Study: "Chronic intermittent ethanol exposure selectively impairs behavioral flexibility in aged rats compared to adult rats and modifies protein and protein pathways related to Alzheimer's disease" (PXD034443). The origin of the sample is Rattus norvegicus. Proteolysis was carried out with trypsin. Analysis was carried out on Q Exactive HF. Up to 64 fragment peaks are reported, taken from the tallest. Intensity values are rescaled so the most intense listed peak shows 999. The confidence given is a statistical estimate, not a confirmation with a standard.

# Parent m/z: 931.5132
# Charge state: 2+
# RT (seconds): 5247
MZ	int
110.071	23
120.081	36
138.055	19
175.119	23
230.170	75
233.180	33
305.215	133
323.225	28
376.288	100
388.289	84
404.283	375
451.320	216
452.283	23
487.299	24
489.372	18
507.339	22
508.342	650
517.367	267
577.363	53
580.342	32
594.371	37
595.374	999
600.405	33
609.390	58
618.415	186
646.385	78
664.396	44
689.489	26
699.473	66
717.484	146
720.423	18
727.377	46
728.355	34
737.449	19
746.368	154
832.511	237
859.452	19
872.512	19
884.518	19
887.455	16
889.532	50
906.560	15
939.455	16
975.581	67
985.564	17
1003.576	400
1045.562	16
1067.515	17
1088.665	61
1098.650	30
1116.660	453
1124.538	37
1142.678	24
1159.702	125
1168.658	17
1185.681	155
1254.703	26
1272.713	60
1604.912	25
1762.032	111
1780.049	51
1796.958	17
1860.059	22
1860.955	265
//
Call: (+304.21)-VITVDGNIC(+47.98)SGK(+304.21)
ID confidence: 90%
PTMs: a TMTpro tag on the N-terminus, trioxidation on C9 and a TMTpro tag on K12; Chemical formula: C66[13C]14H138N16[15N]4O27S; Calculated mass: 1861.0112 Da; Share of listed intensity explained: 73%; Bonds covered: 11 of 11; Neutral mass: 1861.012 Da
Annotation: 451.320 (y1); 508.342 (y2); 595.374 (y3); 746.368 (y4); 859.452 (y5); 404.283 (b1); 517.367 (b2); 618.415 (b3); 717.484 (b4); 832.511 (b5); 889.532 (b6); 1003.576 (b7); 1116.660 (b8); 577.363 (y3-H2O); 728.355 (y4-H2O); 600.405 (b3-H2O); 699.473 (b4-H2O); 985.564 (b7-H2O); 1098.650 (b8-H2O); 376.288 (a1); 489.372 (a2); 689.489 (a4); 975.581 (a7); 1088.665 (a8); 305.215 (cleaved tag)